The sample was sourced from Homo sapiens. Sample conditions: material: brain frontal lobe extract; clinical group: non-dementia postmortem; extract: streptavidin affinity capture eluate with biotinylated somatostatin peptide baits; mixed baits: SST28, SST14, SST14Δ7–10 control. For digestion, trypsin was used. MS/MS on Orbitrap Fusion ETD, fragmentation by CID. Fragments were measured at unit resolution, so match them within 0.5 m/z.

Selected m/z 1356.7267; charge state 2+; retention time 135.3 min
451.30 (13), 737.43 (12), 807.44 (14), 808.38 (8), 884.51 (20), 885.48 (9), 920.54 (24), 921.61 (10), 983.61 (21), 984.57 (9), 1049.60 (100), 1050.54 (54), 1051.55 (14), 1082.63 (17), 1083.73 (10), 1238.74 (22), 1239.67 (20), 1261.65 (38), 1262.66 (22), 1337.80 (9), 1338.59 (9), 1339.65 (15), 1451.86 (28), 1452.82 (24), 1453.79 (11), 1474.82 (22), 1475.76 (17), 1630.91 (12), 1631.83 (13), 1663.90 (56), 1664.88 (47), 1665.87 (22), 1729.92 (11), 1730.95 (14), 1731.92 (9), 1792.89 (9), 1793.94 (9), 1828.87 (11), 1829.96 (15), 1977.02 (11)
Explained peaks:
451.30	y1
737.43	y4
884.51	y5
983.61	y6
1082.63	y7
1238.74	y9
1337.80	y10
1451.86	y11
1663.90	y13
1792.89	y14
807.44	b5
920.54	b6
1049.60	b7
1261.65	b9
1474.82	b11
1630.91	b13
1729.92	b14
1828.87	b15
808.38	b5+i
885.48	y5+i
921.61	b6+i
984.57	y6+i
1050.54	b7+i
1083.73	y7+i
1239.67	y9+i
1262.66	b9+i
1452.82	y11+i
1475.76	b11+i
1631.83	b13+i
1664.88	y13+i
1730.95	b14+i
1793.94	y14+i
1829.96	b15+i
Proposed sequence: (itraq8)-GMSLNLEPDNVGVVVFGNDK(itraq8) 99%
PTMs: an iTRAQ 8-plex tag on the N-terminus and an iTRAQ 8-plex tag on K20
Formula: C105[13C]14H194N30[15N]2O37S
Theoretical neutral mass: 2711.4414 Da
Error: -0.9 ppm
Explained intensity: 89%
Cleavages seen: 11 of 19
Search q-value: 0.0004
Source protein: ATP synthase F(1) complex subunit alpha, mitochondrial (ATP5F1A, P25705)
Location: 104-123
Organism: Homo sapiens
Residues the ladder does not order: G1-N5, P8-D9, G12-V13, G17-D19